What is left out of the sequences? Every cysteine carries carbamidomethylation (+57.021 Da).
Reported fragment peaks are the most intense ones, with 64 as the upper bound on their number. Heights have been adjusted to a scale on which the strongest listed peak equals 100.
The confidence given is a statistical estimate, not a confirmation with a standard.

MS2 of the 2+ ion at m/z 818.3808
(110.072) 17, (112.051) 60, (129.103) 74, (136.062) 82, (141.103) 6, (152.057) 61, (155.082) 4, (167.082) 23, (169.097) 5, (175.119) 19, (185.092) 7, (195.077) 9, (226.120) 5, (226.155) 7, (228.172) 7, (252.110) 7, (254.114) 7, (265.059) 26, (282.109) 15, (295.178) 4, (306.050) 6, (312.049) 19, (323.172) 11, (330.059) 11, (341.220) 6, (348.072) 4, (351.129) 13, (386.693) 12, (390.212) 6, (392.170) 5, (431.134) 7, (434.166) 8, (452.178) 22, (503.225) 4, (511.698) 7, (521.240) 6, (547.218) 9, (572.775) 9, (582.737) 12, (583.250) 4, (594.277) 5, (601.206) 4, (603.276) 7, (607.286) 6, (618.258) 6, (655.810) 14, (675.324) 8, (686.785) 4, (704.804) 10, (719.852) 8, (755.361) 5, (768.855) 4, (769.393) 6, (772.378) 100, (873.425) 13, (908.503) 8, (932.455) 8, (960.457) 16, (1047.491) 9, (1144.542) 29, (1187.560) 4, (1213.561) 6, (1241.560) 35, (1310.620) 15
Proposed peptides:
1. VKPS(+79.97)PSSTPGPMSQR: 99%
Precursor error: -1.0 ppm; Cleavages seen: 10 of 14; Precursor neutral mass: 1634.747 Da; Order taken from the database: P3-S4, G10-M12, S13-Q14
Annotation:
* 772.378 = y7
* 1144.542 = y11
* 175.119 = y1
* 960.457 = y9
* 1310.620 = y13-H3PO4
* 655.810 = y13-H3PO4++
* 873.425 = y8
* 386.693 = y7++
* 704.804 = y13++
* 572.775 = y11++
* 1047.491 = y10
* 675.324 = y6
* 228.172 = b2
* 1213.561 = y12-H3PO4
* 607.286 = y12-H3PO4++
* 769.393 = precursor-H3PO4++
* 390.212 = y3
* 768.855 = y14++

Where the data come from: The origin of the sample is Neurospora crassa. Sample details: strain: FGSC 2489; genotype: wild type; medium: Vogel's salts, pre-grown on 2% sucrose; treatment: no carbon; time: 1 hour; extract: IMAC phosphopeptide enrichment. The instrument in this experiment was Q Exactive.